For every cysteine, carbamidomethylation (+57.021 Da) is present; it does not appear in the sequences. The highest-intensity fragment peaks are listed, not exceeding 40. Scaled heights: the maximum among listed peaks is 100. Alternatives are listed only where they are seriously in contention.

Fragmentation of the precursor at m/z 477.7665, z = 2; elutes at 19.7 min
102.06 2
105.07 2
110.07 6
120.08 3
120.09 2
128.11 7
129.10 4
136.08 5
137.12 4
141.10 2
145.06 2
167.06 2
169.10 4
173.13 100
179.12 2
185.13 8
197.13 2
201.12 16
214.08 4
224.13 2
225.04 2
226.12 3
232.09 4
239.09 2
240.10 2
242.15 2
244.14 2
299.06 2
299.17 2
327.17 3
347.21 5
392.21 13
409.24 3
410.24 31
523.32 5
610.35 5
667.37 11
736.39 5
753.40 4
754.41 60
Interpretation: SISGSIPAGR[Label:13C(6)15N(4)], 0.99
Mods: a heavy SILAC label on R10 | Elemental formula: C33[13C]6H69N9[15N]4O14 | Precursor mass error: +1.6 ppm | Explained intensity: 77% | Bonds covered: 7 of 9 | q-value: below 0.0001 | Protein match: Protein SPT2 homolog (SPTY2D1, Q68D10) | Species: Homo sapiens | Stretches of unproven order: S1-I2, P7-A8
Annotation: {"int. PA-CO": 141.10, "int. SG": 145.06, "int. PA": 169.10, "a2": 173.13, "y1": 185.13, "b2": 201.12, "int. SGS-H2O": 214.08, "int. PAG": 226.12, "int. SGS": 232.09, "y2": 242.15, "b4-H2O": 327.17, "y4": 410.24, "y5": 523.32, "y6": 610.35, "y7": 667.37, "y8-H2O": 736.39, "y8": 754.41}

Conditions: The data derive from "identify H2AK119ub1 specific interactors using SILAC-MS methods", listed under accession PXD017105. The sample comes from Homo sapiens. Experimental condition: strain: HEK293T; material: nuclear extract pull-down; extract: mononucleosome pull-down, in-gel digest; bait: H2AK119ub1 mononucleosome and unmodified H2A mononucleosome mixed. Proteins were proteolysed with trypsin. Instrument: Q Exactive; fragmentation: HCD.